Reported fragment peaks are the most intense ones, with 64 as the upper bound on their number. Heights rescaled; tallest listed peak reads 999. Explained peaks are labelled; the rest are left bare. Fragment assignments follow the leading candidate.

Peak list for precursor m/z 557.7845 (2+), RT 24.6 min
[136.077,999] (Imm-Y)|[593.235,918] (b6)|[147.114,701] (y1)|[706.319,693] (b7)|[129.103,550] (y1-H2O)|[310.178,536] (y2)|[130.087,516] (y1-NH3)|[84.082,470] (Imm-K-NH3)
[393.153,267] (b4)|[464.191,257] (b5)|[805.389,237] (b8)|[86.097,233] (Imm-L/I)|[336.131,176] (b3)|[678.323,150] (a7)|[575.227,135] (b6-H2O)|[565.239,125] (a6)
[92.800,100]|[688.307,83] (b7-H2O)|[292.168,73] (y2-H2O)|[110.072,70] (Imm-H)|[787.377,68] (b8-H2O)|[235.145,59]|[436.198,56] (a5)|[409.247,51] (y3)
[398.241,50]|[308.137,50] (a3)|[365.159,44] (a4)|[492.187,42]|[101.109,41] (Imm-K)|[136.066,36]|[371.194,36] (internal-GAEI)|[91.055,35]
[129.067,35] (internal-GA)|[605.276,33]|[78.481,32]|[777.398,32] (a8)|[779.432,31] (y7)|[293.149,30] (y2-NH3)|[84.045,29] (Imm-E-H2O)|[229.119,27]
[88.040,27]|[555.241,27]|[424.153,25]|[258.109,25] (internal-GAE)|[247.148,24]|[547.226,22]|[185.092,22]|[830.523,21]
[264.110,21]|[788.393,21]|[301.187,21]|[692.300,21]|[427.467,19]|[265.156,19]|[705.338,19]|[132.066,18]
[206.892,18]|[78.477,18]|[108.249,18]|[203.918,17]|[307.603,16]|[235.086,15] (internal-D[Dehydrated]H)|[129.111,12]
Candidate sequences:
1. TD[Dehydrated]HGAEIVYK - moderate
2. T[Dehydrated]DHGAEIVYK - very weak

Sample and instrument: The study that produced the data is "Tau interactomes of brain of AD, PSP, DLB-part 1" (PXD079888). Source organism: Homo sapiens. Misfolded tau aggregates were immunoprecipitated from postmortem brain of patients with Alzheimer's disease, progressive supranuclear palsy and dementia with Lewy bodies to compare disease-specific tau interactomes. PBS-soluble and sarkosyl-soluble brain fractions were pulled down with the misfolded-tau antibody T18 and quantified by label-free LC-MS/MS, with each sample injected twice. Experimental condition: material: postmortem brain; clinical group: progressive supranuclear palsy; treatment: pull-down with T18 anti-misfolded tau antibody. Cleaved with trypsin. Acquired on Q Exactive with HCD.